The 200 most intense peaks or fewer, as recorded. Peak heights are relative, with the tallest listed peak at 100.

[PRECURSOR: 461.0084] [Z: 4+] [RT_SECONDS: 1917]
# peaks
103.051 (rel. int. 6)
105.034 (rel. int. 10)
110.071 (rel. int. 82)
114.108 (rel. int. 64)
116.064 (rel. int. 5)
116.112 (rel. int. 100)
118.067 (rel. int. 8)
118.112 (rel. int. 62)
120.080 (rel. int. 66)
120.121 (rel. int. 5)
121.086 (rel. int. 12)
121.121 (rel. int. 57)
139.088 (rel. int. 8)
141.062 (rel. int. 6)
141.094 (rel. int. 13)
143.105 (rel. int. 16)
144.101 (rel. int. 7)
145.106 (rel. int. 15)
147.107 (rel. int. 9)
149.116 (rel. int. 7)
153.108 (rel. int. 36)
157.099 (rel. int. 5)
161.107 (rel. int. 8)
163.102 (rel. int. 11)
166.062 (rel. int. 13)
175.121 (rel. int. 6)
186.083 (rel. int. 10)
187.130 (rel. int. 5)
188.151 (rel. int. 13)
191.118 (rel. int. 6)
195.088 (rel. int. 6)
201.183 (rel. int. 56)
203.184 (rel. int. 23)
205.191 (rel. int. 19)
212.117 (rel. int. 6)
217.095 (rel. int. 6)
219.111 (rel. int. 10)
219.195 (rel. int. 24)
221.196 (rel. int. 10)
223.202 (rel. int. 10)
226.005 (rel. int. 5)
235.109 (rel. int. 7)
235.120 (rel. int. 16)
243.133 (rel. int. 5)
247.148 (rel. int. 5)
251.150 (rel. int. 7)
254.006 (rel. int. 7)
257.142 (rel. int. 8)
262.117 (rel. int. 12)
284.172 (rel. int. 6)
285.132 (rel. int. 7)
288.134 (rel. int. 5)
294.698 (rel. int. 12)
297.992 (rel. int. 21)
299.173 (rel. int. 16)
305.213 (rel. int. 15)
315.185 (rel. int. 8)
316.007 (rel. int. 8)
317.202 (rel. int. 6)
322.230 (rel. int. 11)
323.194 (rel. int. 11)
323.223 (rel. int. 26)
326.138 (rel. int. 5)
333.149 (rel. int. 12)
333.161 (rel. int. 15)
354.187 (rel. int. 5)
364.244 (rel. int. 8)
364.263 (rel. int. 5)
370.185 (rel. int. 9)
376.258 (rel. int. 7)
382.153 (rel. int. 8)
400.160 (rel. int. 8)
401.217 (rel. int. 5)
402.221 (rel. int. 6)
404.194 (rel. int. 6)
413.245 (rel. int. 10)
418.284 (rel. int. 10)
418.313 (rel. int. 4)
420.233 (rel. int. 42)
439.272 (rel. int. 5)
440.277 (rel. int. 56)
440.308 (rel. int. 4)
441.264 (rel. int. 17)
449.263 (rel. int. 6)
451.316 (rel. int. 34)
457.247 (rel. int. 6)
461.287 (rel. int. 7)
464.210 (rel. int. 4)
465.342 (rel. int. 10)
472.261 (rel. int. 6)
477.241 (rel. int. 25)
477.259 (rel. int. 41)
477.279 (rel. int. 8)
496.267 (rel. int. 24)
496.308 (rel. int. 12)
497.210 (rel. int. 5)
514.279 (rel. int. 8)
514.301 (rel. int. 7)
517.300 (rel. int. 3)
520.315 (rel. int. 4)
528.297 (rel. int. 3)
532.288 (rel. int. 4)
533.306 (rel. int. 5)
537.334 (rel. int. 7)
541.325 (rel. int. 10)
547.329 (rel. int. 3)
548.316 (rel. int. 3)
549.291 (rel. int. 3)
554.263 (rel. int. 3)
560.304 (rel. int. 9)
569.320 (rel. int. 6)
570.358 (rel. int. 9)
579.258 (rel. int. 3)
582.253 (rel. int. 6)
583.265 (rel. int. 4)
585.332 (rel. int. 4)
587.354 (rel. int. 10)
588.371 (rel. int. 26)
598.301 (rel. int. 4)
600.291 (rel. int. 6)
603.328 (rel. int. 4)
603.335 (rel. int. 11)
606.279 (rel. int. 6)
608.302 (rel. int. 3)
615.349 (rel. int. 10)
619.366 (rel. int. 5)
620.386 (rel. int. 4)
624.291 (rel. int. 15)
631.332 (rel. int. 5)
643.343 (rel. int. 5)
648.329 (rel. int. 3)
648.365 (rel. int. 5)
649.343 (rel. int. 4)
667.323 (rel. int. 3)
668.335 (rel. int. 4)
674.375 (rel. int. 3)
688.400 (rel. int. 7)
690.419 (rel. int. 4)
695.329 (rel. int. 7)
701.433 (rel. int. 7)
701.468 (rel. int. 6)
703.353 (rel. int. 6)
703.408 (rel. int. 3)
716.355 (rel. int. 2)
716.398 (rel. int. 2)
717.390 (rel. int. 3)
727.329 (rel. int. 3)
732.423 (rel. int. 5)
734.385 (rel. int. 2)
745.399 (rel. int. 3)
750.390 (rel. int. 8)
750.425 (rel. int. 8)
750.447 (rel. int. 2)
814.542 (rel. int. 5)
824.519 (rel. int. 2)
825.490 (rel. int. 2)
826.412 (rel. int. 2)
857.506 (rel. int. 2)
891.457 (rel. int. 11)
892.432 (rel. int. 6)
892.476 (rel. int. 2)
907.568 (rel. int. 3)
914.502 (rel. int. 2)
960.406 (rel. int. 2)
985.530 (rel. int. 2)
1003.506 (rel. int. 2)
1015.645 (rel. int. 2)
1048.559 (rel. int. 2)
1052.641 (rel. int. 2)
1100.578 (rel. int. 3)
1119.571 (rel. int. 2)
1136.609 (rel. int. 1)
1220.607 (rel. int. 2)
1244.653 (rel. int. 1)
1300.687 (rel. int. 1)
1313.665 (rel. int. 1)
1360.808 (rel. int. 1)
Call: (itraq8)-DGM(ox)AFNALIHK(itraq8) 0.99
Modified residues: an iTRAQ 8-plex tag on the N-terminus, oxidation on M3 and an iTRAQ 8-plex tag on K11
Theoretical neutral mass: 1840.0127 Da
Error: -4.4 ppm
Explained intensity: 31%
Backbone bonds with an ion: 8 of 10
Taxon: Felis catus
Neutral mass: 1840.004 Da
Residues whose order the peaks leave open: F5-A7
Annotated peaks: 451.316 = y1, 588.371 = y2, 701.468 = y3, 814.542 = y4, 420.233 = b1, 477.259 = b2, 624.291 = b3, 695.329 = b4, 674.375 = y9-NH3++, 606.279 = b3-H2O, 631.332 = b4-CH4SO, 449.263 = a2, 110.071 = Imm-H, 305.213 = tag ion, 114.108 = reporter ion, 116.112 = reporter ion, 118.112 = reporter ion, 120.121 = reporter ion, 121.121 = reporter ion

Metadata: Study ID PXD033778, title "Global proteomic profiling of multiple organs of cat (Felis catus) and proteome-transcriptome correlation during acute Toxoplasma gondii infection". Sample organism: Felis catus. The peptides come from proteins digested with trypsin. Recorded on TripleTOF 5600.